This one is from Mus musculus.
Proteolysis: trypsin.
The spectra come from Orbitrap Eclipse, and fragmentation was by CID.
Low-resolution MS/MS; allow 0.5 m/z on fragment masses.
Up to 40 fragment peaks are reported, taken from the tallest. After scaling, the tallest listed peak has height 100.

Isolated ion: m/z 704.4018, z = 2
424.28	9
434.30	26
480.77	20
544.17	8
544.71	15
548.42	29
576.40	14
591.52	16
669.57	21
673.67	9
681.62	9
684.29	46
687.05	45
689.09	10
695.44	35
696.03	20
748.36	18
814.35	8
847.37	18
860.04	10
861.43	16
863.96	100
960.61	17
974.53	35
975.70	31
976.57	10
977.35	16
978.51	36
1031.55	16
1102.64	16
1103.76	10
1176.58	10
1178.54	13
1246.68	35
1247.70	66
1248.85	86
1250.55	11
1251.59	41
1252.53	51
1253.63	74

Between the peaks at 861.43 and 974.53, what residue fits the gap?
The residue mass of leucine or isoleucine (L/I) is 113.08, which matches the gap of 113.10.

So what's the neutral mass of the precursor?
Take the m/z, subtract 1.00728, multiply what remains by 2, and you get 1406.789 Da.

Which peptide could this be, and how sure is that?
[TMTpro]-ELSNVLAAMR
Reliability: very high, 99%

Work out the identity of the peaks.
y8+ = 861.43 | y9+ = 974.53 | b1+ = 434.30 | b4+ = 748.36 | b5+ = 847.37 | b6+ = 960.61 | b7+ = 1031.55 | b8+ = 1102.64 | p-H2O++ = 695.44 | b8+ M+1 = 1103.76

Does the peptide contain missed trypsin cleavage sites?
None present.